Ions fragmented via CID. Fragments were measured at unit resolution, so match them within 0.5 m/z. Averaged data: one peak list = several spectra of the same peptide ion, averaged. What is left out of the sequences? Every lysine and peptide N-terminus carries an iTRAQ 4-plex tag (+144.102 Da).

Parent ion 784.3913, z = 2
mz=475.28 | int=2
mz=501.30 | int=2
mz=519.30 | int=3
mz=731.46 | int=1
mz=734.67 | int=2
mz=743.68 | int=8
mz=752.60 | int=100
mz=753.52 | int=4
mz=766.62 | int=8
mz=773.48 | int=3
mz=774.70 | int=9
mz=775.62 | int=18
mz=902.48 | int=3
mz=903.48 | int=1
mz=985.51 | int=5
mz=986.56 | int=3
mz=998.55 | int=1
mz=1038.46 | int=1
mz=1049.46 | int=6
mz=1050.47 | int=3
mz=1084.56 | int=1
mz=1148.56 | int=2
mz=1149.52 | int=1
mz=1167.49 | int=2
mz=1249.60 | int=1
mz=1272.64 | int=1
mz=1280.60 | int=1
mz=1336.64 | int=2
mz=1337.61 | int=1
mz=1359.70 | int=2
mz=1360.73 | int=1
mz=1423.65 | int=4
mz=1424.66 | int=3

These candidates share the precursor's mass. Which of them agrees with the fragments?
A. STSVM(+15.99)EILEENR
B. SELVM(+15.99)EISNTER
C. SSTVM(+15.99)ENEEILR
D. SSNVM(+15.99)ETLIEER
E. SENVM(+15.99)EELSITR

C - SSTVM(+15.99)ENEEILR. Matched b and y ions by option: 6 for A, 3 for B, 10 for C, 2 for D and 2 for E.

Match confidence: 99%
Interpreted peaks:
501.30  b4-H2O
519.30  b4
773.48  y6
775.62  precursor-H2O++
902.48  y7
903.48  y7 13C
1038.46  b8
1049.46  y8
1050.47  y8 13C
1167.49  b9
1280.60  b10
1336.64  y11
1337.61  y11 13C